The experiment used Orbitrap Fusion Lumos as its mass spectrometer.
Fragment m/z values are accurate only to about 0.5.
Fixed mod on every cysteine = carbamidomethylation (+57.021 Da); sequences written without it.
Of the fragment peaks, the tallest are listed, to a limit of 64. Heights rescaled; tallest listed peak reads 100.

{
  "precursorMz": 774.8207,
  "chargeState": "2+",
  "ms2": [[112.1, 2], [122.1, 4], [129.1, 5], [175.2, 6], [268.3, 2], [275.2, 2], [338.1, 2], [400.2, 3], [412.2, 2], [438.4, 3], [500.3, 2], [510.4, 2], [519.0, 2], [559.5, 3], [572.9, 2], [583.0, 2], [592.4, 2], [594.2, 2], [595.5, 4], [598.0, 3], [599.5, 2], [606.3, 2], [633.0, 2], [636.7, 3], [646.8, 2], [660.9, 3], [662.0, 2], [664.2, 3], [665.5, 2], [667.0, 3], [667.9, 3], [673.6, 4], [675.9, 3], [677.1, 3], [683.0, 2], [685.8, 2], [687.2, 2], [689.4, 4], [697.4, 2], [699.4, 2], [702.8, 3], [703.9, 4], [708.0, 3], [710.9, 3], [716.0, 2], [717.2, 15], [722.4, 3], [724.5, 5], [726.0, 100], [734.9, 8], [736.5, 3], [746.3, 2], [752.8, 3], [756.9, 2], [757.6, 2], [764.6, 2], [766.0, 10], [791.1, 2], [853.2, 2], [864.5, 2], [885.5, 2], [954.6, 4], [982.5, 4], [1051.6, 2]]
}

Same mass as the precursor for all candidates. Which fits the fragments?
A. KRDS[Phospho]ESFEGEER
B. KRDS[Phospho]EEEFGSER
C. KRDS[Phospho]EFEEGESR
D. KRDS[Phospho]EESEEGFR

B. Count the b and y ions that match: 7 for A, 9 for B, 6 for C and 7 for D.

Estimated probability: 0.99
Assignments:
175.2 y1
268.3 b2-NH3
595.5 y5
724.5 y6
726.0 precursor-H3PO4^2
766.0 precursor-H2O^2
954.6 b7
982.5 y8
1051.6 y9-H3PO4